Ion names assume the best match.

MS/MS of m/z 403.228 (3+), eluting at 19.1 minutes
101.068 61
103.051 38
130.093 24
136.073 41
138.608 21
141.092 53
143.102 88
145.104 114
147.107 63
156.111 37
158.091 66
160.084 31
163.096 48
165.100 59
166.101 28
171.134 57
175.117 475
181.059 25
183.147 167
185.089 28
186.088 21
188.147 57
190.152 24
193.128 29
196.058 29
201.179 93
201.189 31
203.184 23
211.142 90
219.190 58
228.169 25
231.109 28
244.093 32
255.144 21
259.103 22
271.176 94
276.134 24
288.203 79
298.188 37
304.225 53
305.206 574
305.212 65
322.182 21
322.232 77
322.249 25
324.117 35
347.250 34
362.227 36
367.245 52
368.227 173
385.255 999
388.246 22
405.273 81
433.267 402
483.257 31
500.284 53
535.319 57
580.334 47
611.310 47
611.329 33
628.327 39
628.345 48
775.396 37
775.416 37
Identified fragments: y1 = 175.117 | y2 = 288.203 | y3 = 385.255 | y3(2+) = 193.128 | y4 = 500.284 | y5 = 628.345 | y6 = 775.416 | b1 = 433.267 | b2 = 580.334 | y1-NH3 = 158.091 | y2-NH3 = 271.176 | y3-H2O = 367.245 | y3-NH3 = 368.227 | y4-NH3 = 483.257 | y5-NH3 = 611.310 | a1 = 405.273 | int. PL-CO = 183.147 | int. PL = 211.142 | int. QD = 244.093 | int. FQ = 276.134 | cleaved tag = 305.212
Match: (+304.21)-QFQDPLR (firm, 99%)
PTMs: an iTRAQ 8-plex tag on the N-terminus; Elemental formula: C47[13C]7H86N15[15N]O15; Bond coverage: 6 of 6; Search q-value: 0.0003; Protein match: Serine hydroxymethyltransferase (glyA, A0A097QVG6); Observed mass: 1206.662 Da

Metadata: Sample origin: Thermococcus eurythermalis. Recorded for this sample: strain: A501; material: cells; medium: Thermococcales rich medium; genome: CP008887-CP008888. Digestion protease: trypsin. Measurements were performed with TripleTOF 5600 as the instrument.